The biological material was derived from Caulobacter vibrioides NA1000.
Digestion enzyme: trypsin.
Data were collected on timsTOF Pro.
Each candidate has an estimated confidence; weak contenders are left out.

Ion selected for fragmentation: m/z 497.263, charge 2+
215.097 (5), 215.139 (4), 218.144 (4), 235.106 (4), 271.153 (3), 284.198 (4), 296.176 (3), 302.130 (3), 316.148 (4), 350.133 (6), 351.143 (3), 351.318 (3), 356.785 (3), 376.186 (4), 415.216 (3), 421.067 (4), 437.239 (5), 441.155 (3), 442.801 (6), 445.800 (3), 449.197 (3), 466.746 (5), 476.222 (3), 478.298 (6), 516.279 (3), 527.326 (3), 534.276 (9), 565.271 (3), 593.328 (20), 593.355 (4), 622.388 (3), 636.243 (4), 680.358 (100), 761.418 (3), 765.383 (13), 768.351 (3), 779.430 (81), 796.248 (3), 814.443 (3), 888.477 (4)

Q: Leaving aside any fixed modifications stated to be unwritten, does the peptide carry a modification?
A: No, none.

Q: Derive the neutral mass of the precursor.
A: (m/z − 1.00728) × 2 = 992.511 Da.

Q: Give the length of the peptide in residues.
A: It has 9 residues.

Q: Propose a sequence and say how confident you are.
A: DVVSDFLAK
P(correct): 99%

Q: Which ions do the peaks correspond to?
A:
478.298: y4+
593.328: y5+
680.358: y6+
779.430: y7+
761.418: y7-H2O+
350.133: int. SDF
376.186: int. DFL